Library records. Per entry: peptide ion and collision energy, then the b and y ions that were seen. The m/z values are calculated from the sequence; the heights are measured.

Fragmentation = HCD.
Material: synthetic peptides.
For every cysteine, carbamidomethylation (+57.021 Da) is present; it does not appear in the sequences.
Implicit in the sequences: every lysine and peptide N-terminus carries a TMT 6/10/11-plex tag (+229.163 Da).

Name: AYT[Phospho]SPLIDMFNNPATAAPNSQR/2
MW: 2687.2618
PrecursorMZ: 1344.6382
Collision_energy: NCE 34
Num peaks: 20
175.119 310 y1+
301.207 949 b1+
390.210 130 y3+
464.271 799 b2+
601.305 819 y5+
672.342 619 y6+
732.317 140 b4+
743.379 340 y7+
915.464 130 y9+
942.453 130 b6+
1012.517 999 y10+
1055.538 160 b7+
1126.560 330 y11+
1170.565 170 b8+
1240.603 190 y12+
1387.671 170 y13+
1518.712 729 y14+
1633.739 410 y15+
1746.823 150 y16+
1956.960 350 y18+

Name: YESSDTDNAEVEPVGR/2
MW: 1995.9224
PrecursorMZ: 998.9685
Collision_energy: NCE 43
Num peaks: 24
175.119 360 y1+
232.140 140 y2+
331.209 30 y3+
393.234 380 b1+
428.262 999 y4+
522.276 350 b2+
557.304 90 y5+
609.308 150 b3+
656.373 190 y6+
696.340 90 b4+
785.415 40 y7+
811.367 340 b5+
856.452 70 y8+
912.415 50 b6+
970.495 350 y9+
1027.442 260 b7+
1085.522 20 y10+
1141.485 130 b8+
1186.570 150 y11+
1212.522 80 b9+
1301.597 20 y12+
1341.564 80 b10+
1440.633 20 b11+
1475.661 30 y14+

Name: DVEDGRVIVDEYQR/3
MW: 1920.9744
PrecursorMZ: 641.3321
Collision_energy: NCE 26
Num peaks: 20
175.119 60 y1+
345.197 30 b1+
451.232 80 b6++
466.241 50 y3+
500.767 10 b7++
557.309 10 b8++
573.308 40 b3+
595.283 140 y4+
606.843 20 b9++
617.831 999 y10++
664.356 190 b10++
675.344 40 y11++
688.335 470 b4+
710.310 20 y5+
728.878 60 b11++
789.400 20 y13++
809.379 20 y6+
810.409 20 b12++
874.439 30 b13++
1021.531 10 y8+

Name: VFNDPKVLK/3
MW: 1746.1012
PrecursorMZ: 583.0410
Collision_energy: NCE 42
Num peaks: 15
329.239 240 b1+
376.276 280 y1+
473.347 40 y4++
476.307 90 b2+
489.360 170 y2+
521.873 999 y5++
580.347 40 b6++
588.428 110 y3+
590.350 80 b3+
629.882 20 b7++
636.408 20 y7++
686.424 20 b8++
705.377 529 b4+
709.942 40 y8++
1042.739 20 y5+

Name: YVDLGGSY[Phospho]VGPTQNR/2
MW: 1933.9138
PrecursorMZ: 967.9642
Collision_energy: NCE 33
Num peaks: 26
175.119 160 y1+
289.162 90 y2+
393.234 470 b1+
417.220 70 y3+
492.302 290 b2+
518.268 10 y4+
607.329 999 b3+
615.321 130 y5+
672.342 220 y6+
720.413 220 b4+
771.411 60 y7+
777.434 120 b5+
834.456 80 b6+
921.488 70 b7+
1014.440 30 y8+
1101.472 30 y9+
1158.494 100 y10+
1164.518 60 b8+
1215.515 180 y11+
1263.586 110 b9+
1320.607 70 b10+
1328.599 290 y12+
1443.626 110 y13+
1542.695 90 y14+
1646.766 10 b13+
1760.809 30 b14+

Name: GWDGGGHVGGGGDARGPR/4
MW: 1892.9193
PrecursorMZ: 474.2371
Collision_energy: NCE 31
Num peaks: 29
175.119 60 y1+
272.172 10 y2+
278.669 999 y5++
329.193 50 y3+
379.195 50 y12+++
398.203 10 y13+++
421.715 40 y9++
436.217 100 y15+++
448.714 320 b7++
450.226 609 y10++
473.271 20 b2+
498.248 70 b8++
499.760 370 y11++
526.759 30 b9++
555.270 20 b10++
556.331 20 y5+
568.289 20 y12++
583.781 20 b11++
588.298 150 b3+
596.800 20 y13++
612.291 30 b12++
625.311 10 y14++
645.319 10 b4+
653.822 20 y15++
669.805 280 b13++
702.341 40 b5+
711.335 20 y16++
759.362 310 b6+
896.421 50 b7+

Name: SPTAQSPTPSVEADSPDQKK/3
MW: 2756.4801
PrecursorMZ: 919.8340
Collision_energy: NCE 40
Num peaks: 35
317.202 999 b1+
367.270 40 y2++
376.276 460 y1+
414.255 20 b2+
431.300 549 y3++
488.813 30 y4++
515.303 500 b3+
537.340 230 y5++
580.856 490 y6++
586.340 679 b4+
638.369 50 y7++
673.888 80 y8++
714.398 969 b5+
733.534 220 y2+
738.409 30 y9++
787.943 50 y10++
801.430 839 b6+
831.459 30 y11++
861.592 470 y3+
879.986 170 y12++
976.619 110 y4+
979.036 30 y14++
999.531 340 b8+
1073.672 370 y5+
1160.704 370 y6+
1183.616 50 b10+
1275.731 130 y7+
1282.684 30 b11+
1346.768 140 y8+
1475.811 100 y9+
1574.879 30 y10+
1597.791 30 b14+
1661.911 30 y11+
1684.823 30 b15+
1758.964 50 y12+

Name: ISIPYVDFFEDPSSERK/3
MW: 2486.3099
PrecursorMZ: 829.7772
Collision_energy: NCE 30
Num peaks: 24
266.692 40 y2++
343.254 80 b1+
376.276 30 y1+
430.286 120 b2+
466.772 999 y6++
524.285 50 y7++
543.370 200 b3+
662.341 10 y9++
735.875 120 y10++
793.388 10 y11++
803.486 50 b5+
842.923 10 y12++
902.555 30 b6+
932.536 110 y6+
972.981 150 y14++
1017.582 110 b7+
1029.523 10 y15++
1047.563 10 y7+
1073.039 60 y16++
1164.650 20 b8+
1176.606 20 y8+
1323.674 10 y9+
1440.761 10 b10+
1555.788 130 b11+

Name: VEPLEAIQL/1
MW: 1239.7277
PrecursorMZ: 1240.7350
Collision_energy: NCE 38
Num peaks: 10
260.160 30 y2+
329.239 549 b1+
458.281 999 b2+
555.334 200 b3+
668.418 260 b4+
783.461 10 y7+
797.461 709 b5+
868.498 450 b6+
981.582 110 b7+
1109.640 20 b8+

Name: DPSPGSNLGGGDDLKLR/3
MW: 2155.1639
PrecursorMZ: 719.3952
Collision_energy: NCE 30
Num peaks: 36
175.119 200 y1+
288.203 30 y2+
323.234 20 y3++
345.197 999 b1+
379.776 579 y4++
437.290 529 y5++
442.250 30 b2+
494.803 20 y6++
523.314 20 y7++
529.282 260 b3+
551.825 30 y8++
580.335 120 y9++
636.877 90 y10++
645.461 10 y3+
683.356 60 b5+
693.899 60 y11++
737.415 40 y12++
758.545 70 y4+
765.925 30 y13++
770.388 60 b6+
814.452 350 y14++
857.968 60 y15++
873.572 30 y5+
884.431 140 b7+
906.494 559 y16++
934.991 40 b15++
991.533 80 b16++
997.515 30 b8+
1045.620 20 y7+
1102.642 40 y8+
1159.663 120 y9+
1272.747 30 y10+
1283.607 60 b12+
1386.790 10 y11+
1398.633 50 b13+
1627.896 10 y14+

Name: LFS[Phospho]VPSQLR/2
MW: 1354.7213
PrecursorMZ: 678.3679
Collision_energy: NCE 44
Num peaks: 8
175.119 999 y1+
288.203 140 y2+
343.254 939 b1+
416.262 70 y3+
490.323 340 b2+
503.294 70 y4+
600.346 539 y5+
699.415 200 y6+

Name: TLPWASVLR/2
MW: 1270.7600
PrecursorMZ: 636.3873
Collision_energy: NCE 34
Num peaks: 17
175.119 859 y1+
288.203 50 y2+
331.218 799 b1+
387.271 40 y3+
414.740 50 y7++
444.302 999 b2+
474.303 60 y4+
541.355 20 b3+
545.341 70 y5+
727.434 150 b4+
731.420 60 y6+
798.471 150 b5+
828.473 789 y7+
885.503 220 b6+
941.557 240 y8+
984.572 160 b7+
1097.656 160 b8+